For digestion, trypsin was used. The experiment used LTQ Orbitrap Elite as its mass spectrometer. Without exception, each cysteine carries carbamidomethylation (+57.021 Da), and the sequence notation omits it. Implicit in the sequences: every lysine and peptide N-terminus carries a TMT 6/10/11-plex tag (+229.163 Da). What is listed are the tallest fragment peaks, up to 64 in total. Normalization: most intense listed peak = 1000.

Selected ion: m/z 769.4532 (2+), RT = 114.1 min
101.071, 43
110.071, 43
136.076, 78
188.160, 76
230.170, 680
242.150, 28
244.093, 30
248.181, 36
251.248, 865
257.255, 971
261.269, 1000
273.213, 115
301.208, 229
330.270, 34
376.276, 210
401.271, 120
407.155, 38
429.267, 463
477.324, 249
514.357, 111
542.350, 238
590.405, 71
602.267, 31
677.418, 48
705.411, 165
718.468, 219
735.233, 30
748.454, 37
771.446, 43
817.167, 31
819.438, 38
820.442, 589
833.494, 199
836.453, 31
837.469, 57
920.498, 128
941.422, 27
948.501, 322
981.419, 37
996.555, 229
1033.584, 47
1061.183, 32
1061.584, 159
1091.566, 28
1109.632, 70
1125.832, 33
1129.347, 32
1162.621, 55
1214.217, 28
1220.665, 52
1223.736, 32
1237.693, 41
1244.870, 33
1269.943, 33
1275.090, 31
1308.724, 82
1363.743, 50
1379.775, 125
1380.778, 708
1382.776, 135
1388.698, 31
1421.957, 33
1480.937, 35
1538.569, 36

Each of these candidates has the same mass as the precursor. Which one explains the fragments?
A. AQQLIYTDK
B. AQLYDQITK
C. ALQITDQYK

Answer: B
Matched b and y ions: 6 for A, 16 for B and 6 for C.

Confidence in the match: firm
Marked peaks: 230.170 tag ion, 820.442 b5, 429.267 b2, 948.501 b6, 477.324 y2, 542.350 b3, 301.208 b1, 996.555 y6, 718.468 y4, 376.276 y1, 833.494 y5, 705.411 b4, 1061.584 b7, 401.271 a2, 273.213 a1, 514.357 a3, 136.076 immonium Y, 590.405 y3, 1109.632 y7, 1162.621 b8, 1220.665 y8-NH3, 677.418 a4, 1033.584 a7, 101.071 immonium Q, 1237.693 y8, 407.155 internal-YDQ, 244.093 internal-DQ, 242.150 internal-QL